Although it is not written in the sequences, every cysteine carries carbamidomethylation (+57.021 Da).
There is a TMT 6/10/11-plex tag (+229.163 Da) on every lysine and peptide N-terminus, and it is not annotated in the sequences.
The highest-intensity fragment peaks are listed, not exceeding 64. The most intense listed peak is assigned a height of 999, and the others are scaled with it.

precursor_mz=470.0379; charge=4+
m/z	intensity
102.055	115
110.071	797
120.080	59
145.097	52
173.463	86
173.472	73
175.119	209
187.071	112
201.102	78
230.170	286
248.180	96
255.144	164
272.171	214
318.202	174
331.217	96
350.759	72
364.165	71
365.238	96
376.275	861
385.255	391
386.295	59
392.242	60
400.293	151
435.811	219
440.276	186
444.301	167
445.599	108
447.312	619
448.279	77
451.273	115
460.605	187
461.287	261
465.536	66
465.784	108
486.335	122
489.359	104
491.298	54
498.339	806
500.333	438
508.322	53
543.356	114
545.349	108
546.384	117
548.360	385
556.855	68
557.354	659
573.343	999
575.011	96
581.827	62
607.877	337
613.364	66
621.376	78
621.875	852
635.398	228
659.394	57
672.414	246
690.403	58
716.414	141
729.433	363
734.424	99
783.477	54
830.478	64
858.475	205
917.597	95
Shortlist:
1) KLVAENEHLLPR 99%
Mods: only the fixed ones
Elemental formula: C79[13C]8H147N21[15N]2O22
Bond coverage: 10 of 11
Protein: Ribosome biogenesis protein RLP24 (CTHT_0039400, G0S497)
Position in protein: 125-136
Measured neutral mass: 1876.122 Da
Order not fixed by the main ion series: K1-L2
Labelled peaks:
| m/z | ion |
|---|---|
| 621.875 | b7++ |
| 498.339 | y4 |
| 110.071 | imm. H |
| 557.354 | b6++ |
| 500.333 | b5++ |
| 385.255 | y3 |
| 230.170 | cleaved tag |
| 461.287 | internal HLLP |
| 635.398 | y5 |
| 435.811 | b4++ |
| 272.171 | y2 |
| 175.119 | y1 |
| 460.605 | b8+++ |
| 318.202 | y5++ |
| 255.144 | y2-NH3 |
| 400.293 | b3++ |
| 102.055 | imm. E |
| 465.784 | prec-NH3++++ |
| 350.759 | b2++ |
| 613.364 | b7-NH3++ |
| 465.536 | prec-H2O++++ |
| 690.403 | b8++ |

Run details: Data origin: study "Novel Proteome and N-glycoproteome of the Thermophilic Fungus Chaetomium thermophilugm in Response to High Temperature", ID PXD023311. The origin of the sample is Thermochaetoides thermophila. The sample: strain: CGMCC 3.17990; material: mycelium; medium: CCM medium; time: 3 days growth; temperature: 30, 50 and 55 °C mixed in one TMT set; fraction: 12. The peptides result from digestion with trypsin. Instrument: Q Exactive Plus, HCD.